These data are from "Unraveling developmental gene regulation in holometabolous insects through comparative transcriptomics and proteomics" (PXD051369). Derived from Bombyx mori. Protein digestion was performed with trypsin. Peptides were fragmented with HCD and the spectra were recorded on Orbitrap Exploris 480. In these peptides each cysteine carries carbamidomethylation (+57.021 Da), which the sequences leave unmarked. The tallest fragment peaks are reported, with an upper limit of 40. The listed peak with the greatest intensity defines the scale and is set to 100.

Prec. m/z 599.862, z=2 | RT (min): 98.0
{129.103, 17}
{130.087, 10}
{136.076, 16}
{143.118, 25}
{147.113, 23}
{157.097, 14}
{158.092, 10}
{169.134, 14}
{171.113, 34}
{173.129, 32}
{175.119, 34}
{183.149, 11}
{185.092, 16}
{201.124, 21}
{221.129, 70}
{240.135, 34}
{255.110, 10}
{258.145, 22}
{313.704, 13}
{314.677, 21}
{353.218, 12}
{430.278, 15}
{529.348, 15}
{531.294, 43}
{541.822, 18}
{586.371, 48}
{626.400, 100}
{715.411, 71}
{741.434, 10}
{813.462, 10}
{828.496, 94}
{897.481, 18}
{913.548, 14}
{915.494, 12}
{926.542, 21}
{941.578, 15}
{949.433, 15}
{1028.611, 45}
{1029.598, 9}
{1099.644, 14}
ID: VASILEGLQIR (firm, 99%)
Modified residues: none; Molecular formula: C53H95N15O16; Monoisotopic mass: 1197.7081 Da; Intensity explained: 50%; Bonds covered: 8 of 10; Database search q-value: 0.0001; Protein match: 2-oxo-4-hydroxy-4-carboxy-5-ureidoimidazoline decarboxylase (A0A8R1WI99); Neutral mass: 1197.709 Da; Stretches of unproven order: L8-I10
Fragment annotation:
{129.103, 17} <unassigned>
{130.087, 10} <unassigned>
{136.076, 16} <unassigned>
{143.118, 25} <a2>
{147.113, 23} <unassigned>
{157.097, 14} <unassigned>
{158.092, 10} <y1-NH3>
{169.134, 14} <unassigned>
{171.113, 34} <b2>
{173.129, 32} <int SI-CO>
{175.119, 34} <y1>
{183.149, 11} <unassigned>
{185.092, 16} <unassigned>
{201.124, 21} <int SI>
{221.129, 70} <unassigned>
{240.135, 34} <b3-H2O>
{255.110, 10} <unassigned>
{258.145, 22} <b3>
{313.704, 13} <unassigned>
{314.677, 21} <unassigned>
{353.218, 12} <b4-H2O>
{430.278, 15} <unassigned>
{529.348, 15} <y4>
{531.294, 43} <unassigned>
{541.822, 18} <unassigned>
{586.371, 48} <y5>
{626.400, 100} <unassigned>
{715.411, 71} <y6>
{741.434, 10} <unassigned>
{813.462, 10} <unassigned>
{828.496, 94} <y7>
{897.481, 18} <unassigned>
{913.548, 14} <unassigned>
{915.494, 12} <unassigned>
{926.542, 21} <unassigned>
{941.578, 15} <y8>
{949.433, 15} <unassigned>
{1028.611, 45} <y9>
{1029.598, 9} <unassigned>
{1099.644, 14} <y10>
Looks chimeric with: AAPPPPAAPISSIPVAAIR, 3+, precursor 599.35. Ions: 430.278: y4, 531.294: b6, 626.400: y6, 913.548: y9